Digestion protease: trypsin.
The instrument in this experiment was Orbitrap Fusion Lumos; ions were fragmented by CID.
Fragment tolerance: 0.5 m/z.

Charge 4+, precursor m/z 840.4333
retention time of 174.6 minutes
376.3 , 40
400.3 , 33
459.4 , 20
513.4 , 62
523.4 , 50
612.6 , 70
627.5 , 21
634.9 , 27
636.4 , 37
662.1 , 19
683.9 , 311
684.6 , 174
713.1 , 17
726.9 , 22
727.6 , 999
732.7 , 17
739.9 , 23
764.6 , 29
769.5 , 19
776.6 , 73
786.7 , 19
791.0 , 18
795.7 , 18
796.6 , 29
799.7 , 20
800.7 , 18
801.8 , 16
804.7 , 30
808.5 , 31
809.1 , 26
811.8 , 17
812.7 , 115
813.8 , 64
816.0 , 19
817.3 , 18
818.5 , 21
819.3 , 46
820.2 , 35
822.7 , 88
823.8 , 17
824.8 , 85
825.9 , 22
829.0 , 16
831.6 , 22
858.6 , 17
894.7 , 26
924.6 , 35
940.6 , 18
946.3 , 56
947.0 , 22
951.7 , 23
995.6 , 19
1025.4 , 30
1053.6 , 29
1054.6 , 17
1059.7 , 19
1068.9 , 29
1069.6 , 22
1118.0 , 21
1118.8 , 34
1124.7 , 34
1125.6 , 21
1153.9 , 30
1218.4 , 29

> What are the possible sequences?
1) [TMT6plex]-ERPEAPDQTLPPLNNFSVAEC[Carbamidomethyl]QLM[Oxidation]K[TMT6plex] (0.99)

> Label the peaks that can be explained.
376.3 y_1, 523.4 y_2, 636.4 y_3, 764.6 y_4, 924.6 y_5, 1124.7 y_7, 812.7 b_5, 627.5 b_9 2+, 683.9 b_10 2+, 894.7 b_14 2+, 951.7 b_15 2+, 1068.9 b_17 2+, 1153.9 b_19 2+, 1218.4 b_20 2+, 813.8 b_5 13C, 1125.6 y_7 13C

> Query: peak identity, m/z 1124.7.
The ion at m/z 1124.7 is y_7, corresponding to the last 7 residues (AECQLMK), charge 1+.

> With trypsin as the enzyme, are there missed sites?
None present.

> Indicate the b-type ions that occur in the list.
b5, b9, b10, b14, b15, b17, b19 and b20.

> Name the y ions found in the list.
y1, y2, y3, y4, y5 and y7.